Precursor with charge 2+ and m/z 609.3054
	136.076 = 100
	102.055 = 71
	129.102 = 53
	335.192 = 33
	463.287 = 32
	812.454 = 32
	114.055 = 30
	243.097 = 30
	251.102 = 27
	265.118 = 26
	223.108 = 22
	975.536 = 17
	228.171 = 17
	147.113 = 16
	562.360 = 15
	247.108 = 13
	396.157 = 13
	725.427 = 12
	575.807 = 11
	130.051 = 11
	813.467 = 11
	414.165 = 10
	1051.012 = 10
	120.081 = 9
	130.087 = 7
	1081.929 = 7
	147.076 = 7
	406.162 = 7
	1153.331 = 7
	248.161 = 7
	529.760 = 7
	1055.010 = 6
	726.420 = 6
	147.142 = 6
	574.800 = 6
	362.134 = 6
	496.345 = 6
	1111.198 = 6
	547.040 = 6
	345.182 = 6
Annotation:
102.06  imm(E)
114.06  b(1)
129.10  y(1)-18
130.09  y(1)-17
136.08  imm(Y)
147.11  y(1)
223.11  int YS-28
228.17  int VK
243.10  b(2)
248.16  y(2)
251.10  int YS
335.19  y(3)
396.16  int YSY-18
406.16  b(3)
414.17  int YSY
463.29  y(4)
562.36  y(5)
725.43  y(6)
812.45  y(7)
Leading candidate: [Acetyl]-AEYSYVKSTK (confidence 99%)
PTMs: acetylation on the N-terminus
Chemical formula: C55H84N12O19
Monoisotopic mass: 1216.5976 Da
Precursor error: -1.1 ppm
Share of listed intensity explained: 74%
Backbone bonds with an ion: 9 of 9
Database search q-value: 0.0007
Source protein: Protein FRG1 (FRG1, Q14331)
Precursor neutral mass: 1216.596 Da

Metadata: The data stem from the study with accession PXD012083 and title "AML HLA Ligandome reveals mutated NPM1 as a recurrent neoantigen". The sample was sourced from Homo sapiens. Sample conditions: material: peripheral blood mononuclear cells; clinical group: acute myeloid leukemia; extract: HLA-bound peptides (immunoprecipitation). The peptides went into the measurement without being digested by a protease. Peptides were fragmented with HCD.